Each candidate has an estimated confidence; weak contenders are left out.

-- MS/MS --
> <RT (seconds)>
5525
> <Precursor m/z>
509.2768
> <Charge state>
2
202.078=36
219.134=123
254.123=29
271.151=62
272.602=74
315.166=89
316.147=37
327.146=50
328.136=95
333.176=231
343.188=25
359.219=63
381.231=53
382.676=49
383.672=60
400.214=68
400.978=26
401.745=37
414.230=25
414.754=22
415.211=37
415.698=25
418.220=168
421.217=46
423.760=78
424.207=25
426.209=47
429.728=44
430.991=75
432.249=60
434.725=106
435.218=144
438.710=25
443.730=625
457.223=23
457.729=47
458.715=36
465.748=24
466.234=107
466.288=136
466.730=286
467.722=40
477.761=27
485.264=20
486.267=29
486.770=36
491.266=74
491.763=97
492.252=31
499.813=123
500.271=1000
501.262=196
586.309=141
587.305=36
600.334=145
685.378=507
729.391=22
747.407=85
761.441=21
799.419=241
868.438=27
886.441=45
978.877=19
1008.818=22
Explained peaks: y2 +SL (219.134), y3 +N (333.176), y4 +V (432.249), y6 +PA (600.334), y7 +F (747.407), b2 +NR (271.151), b3 +F (418.220), b5 +PA (586.309), b6 +V (685.378), b6^2 (343.188), b7 +N (799.419), b7^2 (400.214), b8^2 +S (443.730), y3-H2O (315.166), y3-NH3 (316.147), y4-H2O (414.230), y7-H2O (729.391), b2-NH3 (254.123), b8-H2O (868.438), b8-H2O^2 (434.725), b8-NH3^2 (435.218), parent-H2O^2 (500.271)
Ranked matches:
1. NRFPAVNSL, 0.99
Molecular formula: C45H72N14O13 | Monoisotopic mass: 1016.5403 Da | Intensity explained: 62% | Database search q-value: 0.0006 | Observed mass: 1016.539 Da | Order not fixed by the main ion series: N1-R2, P4-A5

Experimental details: Taxon: Homo sapiens. Experimental condition: material: peripheral blood mononuclear cells; clinical group: acute myeloid leukemia; extract: HLA-bound peptides (immunoprecipitation). The spectra come from peptides that were not subjected to protease digestion. For these spectra the fragmentation method was CID.